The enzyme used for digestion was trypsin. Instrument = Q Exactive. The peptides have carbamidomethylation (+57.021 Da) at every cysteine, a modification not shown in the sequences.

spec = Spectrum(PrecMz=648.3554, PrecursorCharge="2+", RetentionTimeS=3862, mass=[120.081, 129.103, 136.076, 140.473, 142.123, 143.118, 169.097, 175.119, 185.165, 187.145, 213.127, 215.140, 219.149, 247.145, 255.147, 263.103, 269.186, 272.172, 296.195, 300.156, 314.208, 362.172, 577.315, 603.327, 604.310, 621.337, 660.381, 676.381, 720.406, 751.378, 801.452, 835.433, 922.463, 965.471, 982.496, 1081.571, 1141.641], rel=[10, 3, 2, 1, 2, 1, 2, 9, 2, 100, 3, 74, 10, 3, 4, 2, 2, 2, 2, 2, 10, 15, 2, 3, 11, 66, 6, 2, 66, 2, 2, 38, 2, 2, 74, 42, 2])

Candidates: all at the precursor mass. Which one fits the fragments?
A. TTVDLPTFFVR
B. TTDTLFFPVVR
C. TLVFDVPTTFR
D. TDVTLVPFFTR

It is C, TLVFDVPTTFR. b and y ions matched to peaks: 1 for A, 1 for B, 8 for C and 1 for D.

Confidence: 99%
Ions assigned:
m/z 175.119: y1
m/z 621.337: y5
m/z 720.406: y6
m/z 835.433: y7
m/z 982.496: y8
m/z 1081.571: y9
m/z 215.140: b2
m/z 314.208: b3
m/z 603.327: y5-18
m/z 604.310: y5-17
m/z 965.471: y8-17
m/z 296.195: b3-18
m/z 187.145: a2
m/z 219.149: int. VF-28
m/z 247.145: int. VF
m/z 263.103: int. FD
m/z 300.156: int. PTT
m/z 362.172: int. VFD
m/z 120.081: imm. F